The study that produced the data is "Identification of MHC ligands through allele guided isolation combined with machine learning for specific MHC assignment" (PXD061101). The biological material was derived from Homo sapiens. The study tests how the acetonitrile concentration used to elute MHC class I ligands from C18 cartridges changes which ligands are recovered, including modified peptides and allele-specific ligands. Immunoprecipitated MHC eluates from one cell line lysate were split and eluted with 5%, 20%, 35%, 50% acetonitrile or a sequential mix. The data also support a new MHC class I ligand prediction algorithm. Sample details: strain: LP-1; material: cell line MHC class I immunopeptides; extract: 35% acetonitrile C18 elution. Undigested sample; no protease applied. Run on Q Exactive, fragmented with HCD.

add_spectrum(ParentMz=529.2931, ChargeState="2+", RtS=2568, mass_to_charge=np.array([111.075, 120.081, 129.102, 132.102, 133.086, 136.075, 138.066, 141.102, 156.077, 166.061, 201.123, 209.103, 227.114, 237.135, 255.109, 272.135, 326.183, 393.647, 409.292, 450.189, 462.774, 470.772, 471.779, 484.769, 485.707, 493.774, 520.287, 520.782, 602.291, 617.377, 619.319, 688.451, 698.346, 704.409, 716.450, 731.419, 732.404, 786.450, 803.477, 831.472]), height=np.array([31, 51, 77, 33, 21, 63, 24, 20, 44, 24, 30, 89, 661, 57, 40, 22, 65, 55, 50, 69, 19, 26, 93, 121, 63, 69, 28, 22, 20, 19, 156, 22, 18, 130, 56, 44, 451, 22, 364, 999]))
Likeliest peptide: DRYLAIVHA
Assignment confidence: very strong, 99%
Calculated mass: 1056.5716 Da
Error: +0.0 ppm
Explained intensity: 80%
Bonds covered: 6 of 8
Precursor neutral mass: 1056.572 Da
Marked peaks: 136.075 imm Y; 209.103 y2-H2O; 227.114 y2; 237.135 internal VH; 255.109 b2-NH3; 272.135 b2; 326.183 y3; 471.779 y8++; 484.769 b8++; 520.287 p-H2O++; 520.782 p-NH3++; 602.291 b5-NH3; 619.319 b5; 704.409 a6; 732.404 b6; 786.450 y7; 803.477 a7; 831.472 b7